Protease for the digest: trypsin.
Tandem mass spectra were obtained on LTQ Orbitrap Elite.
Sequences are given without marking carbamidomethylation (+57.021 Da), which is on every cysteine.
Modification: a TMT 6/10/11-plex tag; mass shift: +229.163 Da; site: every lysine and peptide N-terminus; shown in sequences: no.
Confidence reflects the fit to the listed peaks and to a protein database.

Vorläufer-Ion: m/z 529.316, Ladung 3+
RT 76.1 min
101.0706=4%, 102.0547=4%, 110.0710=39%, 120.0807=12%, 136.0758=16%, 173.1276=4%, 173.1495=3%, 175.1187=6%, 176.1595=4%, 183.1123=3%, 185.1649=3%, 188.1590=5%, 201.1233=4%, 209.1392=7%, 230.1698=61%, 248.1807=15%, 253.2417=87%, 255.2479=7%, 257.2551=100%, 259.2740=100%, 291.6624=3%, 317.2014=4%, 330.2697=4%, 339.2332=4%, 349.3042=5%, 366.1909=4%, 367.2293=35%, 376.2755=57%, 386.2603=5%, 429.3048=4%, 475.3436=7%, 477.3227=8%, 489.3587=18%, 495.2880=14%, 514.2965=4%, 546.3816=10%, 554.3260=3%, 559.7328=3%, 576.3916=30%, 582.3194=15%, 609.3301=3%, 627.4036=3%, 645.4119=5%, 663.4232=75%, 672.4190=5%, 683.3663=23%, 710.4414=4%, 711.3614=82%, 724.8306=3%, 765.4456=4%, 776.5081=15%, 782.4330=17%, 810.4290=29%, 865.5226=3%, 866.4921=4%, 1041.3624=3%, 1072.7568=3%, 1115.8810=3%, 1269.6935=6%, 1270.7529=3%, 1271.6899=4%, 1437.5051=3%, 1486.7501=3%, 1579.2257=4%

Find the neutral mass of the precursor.
The expression (m/z − 1.00728) × 3 evaluates to 1584.926 Da.

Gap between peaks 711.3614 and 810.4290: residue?
Observed difference: 99.0676. Matching residue: valine (V). Residue mass: 99.0684.

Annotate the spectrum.
imm. Q = 101.0706; imm. E = 102.0547; imm. H = 110.0710; int. IS-CO = 173.1276; int. IS-H2O = 183.1123; int. IS = 201.1233; whole tag = 230.1698; b3++ = 291.6624; a1 = 339.2332; b1 = 367.2293; y1 = 376.2755; y2 = 489.3587; b2 = 495.2880; a3 = 554.3260; y3 = 576.3916; b3 = 582.3194; y4-H2O = 645.4119; y4 = 663.4232; a4 = 683.3663; b4 = 711.3614; y5 = 776.5081; a5 = 782.4330; b5 = 810.4290

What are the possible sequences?
HQSEVISSLK, confident, 99%

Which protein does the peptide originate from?
Rootletin (MGAL_10B030738, A0A8B6DTX0), residues 933 to 942.

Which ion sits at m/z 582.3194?
m/z 582.3194 is labelled b3, which refers to the first 3 residues (HQS), charge 1+.